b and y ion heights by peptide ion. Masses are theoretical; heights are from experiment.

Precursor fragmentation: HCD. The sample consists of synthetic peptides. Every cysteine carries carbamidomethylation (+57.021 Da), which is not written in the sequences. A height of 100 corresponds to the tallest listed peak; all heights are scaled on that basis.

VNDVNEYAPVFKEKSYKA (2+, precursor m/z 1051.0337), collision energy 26
214.1186 8 b2
218.1499 15 y2
329.1456 55 b3
428.2140 8 b4
468.2453 17 y4
542.2569 10 b5
596.3402 15 y5
671.2995 19 b6
725.3828 9 y6
837.4303 12 y14^2+
860.9307 8 b15^2+
886.9645 46 y15^2+
905.4000 17 b8
942.4623 22 b16^2+
944.4780 19 y16^2+
1000.5462 23 y8
1001.4995 25 y17^2+
1006.5098 100 b17^2+
1196.6674 97 y10
1267.7045 52 y11
1559.8104 13 y13
1673.8534 12 y14

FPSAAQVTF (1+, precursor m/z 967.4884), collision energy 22
245.1284 1 b2
267.1339 1 y2
332.1605 1 b3
366.2024 2 y3
403.1976 3 b4
474.2347 11 b5
494.2609 6 y4
565.2980 2 y5
602.2933 38 b6
636.3351 2 y6
701.3617 100 b7
723.3672 2 y7
802.4094 35 b8
820.4199 6 y8

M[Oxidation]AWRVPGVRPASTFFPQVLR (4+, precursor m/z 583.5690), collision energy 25
175.1190 4 y1
219.0798 2 b2
281.1338 6 b4^2+
306.6950 51 y5^2+
330.6679 2 b5^2+
380.2292 9 y6^2+
387.2714 5 y3
515.3300 8 y4
557.9825 5 y15^3+
561.2602 3 b4
573.9645 2 b15^3+
583.3218 26 y10^2+
612.3828 86 y5
643.0390 4 y17^3+
660.3286 3 b5
662.8508 3 b12^2+
705.0654 27 y18^3+
713.3746 33 b13^2+
728.7445 11 y19^3+
759.4512 8 y6
786.9088 100 b14^2+
836.4701 20 y15^2+
860.4431 62 b15^2+

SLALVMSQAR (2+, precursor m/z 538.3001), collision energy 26
175.1190 6 y1
201.1234 49 b2
246.1561 4 y2
272.1605 69 b3
346.1814 3 y6^2+
374.2146 7 y3
385.2445 30 b4
438.2420 4 y8^2+
461.2467 30 y4
484.3130 9 b5
592.2872 89 y5
615.3535 2 b6
691.3556 100 y6
804.4396 43 y7
875.4767 69 y8

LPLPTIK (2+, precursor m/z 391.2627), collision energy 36
147.1128 17 y1
211.1441 32 b2
229.6523 3 y4^2+
260.1969 31 y2
324.2282 1 b3
334.7207 5 y6^2+
361.2445 14 y3
458.2973 100 y4
522.3286 1 b5
571.3813 15 y5
668.4341 8 y6

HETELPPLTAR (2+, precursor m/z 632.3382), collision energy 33
175.1190 31 y1
246.1561 3 y2
267.1088 100 b2
327.7003 3 y6^2+
347.2037 2 y3
354.1716 2 b6^2+
368.1565 8 b3
497.1991 16 b4
557.3406 7 y5
610.2831 19 b5
654.3933 74 y6
767.4774 19 y7
896.5200 14 y8
997.5677 54 y9
1126.6102 22 y10

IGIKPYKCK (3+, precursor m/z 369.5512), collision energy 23
147.1128 1 y1
171.1128 3 b2
307.1435 1 y2
348.1809 1 y5^2+
412.2284 6 y6^2+
435.2384 1 y3
468.7704 7 y7^2+
497.2811 100 y8^2+
598.3018 1 y4
695.3545 12 y5
823.4495 1 y6

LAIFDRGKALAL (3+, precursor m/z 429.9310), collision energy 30
132.1019 32 y1
185.1284 100 b2
203.1390 47 y2
298.2125 1 b3
316.2231 4 y3
364.7425 9 y7^2+
387.2602 2 y4
422.2560 4 y8^2+
451.2664 18 b8^2+
486.7849 35 b9^2+
495.7902 54 y9^2+
543.3269 3 b10^2+
552.3322 84 y10^2+
572.3766 1 y6
578.8455 2 b11^2+
587.8508 85 y11^2+
728.4777 3 y7
843.5047 6 y8
901.5254 11 b8
972.5625 17 b9
990.5731 16 y9